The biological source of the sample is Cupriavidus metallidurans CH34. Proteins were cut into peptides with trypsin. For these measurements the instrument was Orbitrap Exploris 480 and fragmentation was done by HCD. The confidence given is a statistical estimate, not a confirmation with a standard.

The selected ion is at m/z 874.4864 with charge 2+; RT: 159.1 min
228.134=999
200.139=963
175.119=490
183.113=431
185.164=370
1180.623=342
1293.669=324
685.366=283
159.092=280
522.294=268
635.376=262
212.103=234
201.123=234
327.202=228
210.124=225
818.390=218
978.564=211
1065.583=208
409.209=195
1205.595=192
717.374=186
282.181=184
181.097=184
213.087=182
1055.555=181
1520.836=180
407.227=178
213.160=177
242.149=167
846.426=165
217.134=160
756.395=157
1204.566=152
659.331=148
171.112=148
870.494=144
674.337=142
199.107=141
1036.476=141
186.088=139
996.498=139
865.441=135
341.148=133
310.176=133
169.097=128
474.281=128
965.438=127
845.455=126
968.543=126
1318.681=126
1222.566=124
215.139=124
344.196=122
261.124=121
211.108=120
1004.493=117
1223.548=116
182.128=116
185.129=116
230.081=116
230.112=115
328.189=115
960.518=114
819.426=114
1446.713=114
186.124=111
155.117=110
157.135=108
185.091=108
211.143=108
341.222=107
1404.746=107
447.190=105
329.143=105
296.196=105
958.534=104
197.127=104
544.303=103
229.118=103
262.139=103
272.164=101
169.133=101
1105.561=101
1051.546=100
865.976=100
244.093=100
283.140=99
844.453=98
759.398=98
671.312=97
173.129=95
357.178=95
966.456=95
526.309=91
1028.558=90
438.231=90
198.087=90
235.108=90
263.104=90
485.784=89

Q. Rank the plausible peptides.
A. QVVQLDSPFVLLFDK
Reliability: confident, 99%
Close rivals: -

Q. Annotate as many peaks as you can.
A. y2 = 262.14 | y3 = 409.21 | y4 = 522.29 | y5 = 635.38 | y8 = 978.56 | y10 = 1180.62 | y13 = 1520.84 | b2 = 228.13 | b3 = 327.20 | y12-NH3 = 1404.75 | b2-H2O = 210.12 | b2-NH3 = 211.11 | b3-NH3 = 310.18 | b4-NH3 = 438.23 | a2 = 200.14 | precursor-NH3++ = 865.98 | internal PFV = 344.20 | internal QLD = 357.18 | internal DSPF = 447.19

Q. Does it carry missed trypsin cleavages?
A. Missed sites: 0.

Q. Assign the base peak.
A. The signal at m/z 228.134 corresponds to b2, namely the first 2 residues (QV), charge 1+.

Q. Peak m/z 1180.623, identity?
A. At m/z 1180.623 the ion is y10, which denotes the last 10 residues (DSPFVLLFDK), charge 1+.